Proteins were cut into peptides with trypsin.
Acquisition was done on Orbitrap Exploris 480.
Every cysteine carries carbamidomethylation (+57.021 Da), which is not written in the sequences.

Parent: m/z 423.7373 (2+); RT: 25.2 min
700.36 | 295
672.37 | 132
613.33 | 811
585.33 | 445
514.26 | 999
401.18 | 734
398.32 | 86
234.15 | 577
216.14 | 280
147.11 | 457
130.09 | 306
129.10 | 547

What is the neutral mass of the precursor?
First m/z − 1.00728, then × 2: 845.460 Da.

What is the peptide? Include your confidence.
REDLVSK
Confidence in the match: 98%
Close rivals: none in contention

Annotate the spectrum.
y1 147.11, y2 234.15, b3 401.18, b4 514.26, b5 613.33, b6 700.36, y1-H2O 129.10, y1-NH3 130.09, y2-H2O 216.14, a5 585.33

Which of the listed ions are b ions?
b3, b4, b5 and b6.

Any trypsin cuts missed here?
1 in total, after R1.